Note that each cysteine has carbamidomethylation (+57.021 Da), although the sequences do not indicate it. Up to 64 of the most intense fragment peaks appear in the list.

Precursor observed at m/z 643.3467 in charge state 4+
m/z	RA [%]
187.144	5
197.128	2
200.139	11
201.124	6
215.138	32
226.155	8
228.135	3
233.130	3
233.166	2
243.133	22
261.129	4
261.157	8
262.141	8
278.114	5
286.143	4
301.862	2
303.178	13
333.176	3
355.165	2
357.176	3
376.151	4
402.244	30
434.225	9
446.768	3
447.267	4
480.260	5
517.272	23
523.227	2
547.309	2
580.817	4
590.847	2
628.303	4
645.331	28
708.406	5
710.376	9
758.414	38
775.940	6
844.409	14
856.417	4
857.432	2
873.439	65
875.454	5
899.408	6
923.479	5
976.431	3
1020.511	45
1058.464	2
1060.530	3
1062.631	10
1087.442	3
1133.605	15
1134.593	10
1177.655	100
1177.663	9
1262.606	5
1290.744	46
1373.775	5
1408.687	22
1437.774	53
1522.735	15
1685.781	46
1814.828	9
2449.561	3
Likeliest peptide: KPKPEQLAGIDIM[+15.9949]IFDLQDVGAR (99%)
PTMs: oxidation on M13 | Monoisotopic mass: 2569.3574 Da | Mass error: +0.1 ppm
Peak identities: b11 at 1177.66, y8 at 873.44, b13 at 1437.77, b12 at 1290.74, y9 at 1020.51, y7 at 758.41, y4 at 402.24, y6 at 645.33, y5 at 517.27, y10 at 1133.61, y3 at 303.18, b10 at 1062.63, b20^2+ at 1134.59, b13-H2O^2+ at 710.38, b2 at 226.16, int. IF at 261.16, b14^2+ at 775.94, b13-CH4SO at 1373.78, y11-H2O at 1262.61, y17-NH3^2+ at 923.48, b6 at 708.41, y16^2+ at 875.45, y8-NH3 at 856.42, int. IM[+15.9949] at 261.13, int. DIM[+15.9949] at 376.15, y6-NH3 at 628.30, b11-NH3^2+ at 580.82, int. GID at 286.14, int. DLQ at 357.18, int. VGA at 228.14, y19^2+ at 1060.53, int. IM[+15.9949]-CO at 233.13, b8^2+ at 446.77, int. IF-CO at 233.17

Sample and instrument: Species: Flavobacterium johnsoniae. Sample details: strain: CJ1827 (streptomycin-resistant derivative of ATCC 17061); material: cell lysate; medium: Casitone Yeast Extract (CYE); extract: anti-GFP co-immunoprecipitation after DSSO cross-linking. The sample was digested using trypsin. These spectra were measured on Q Exactive Plus. Note that fragments of known charge are reported as if singly charged.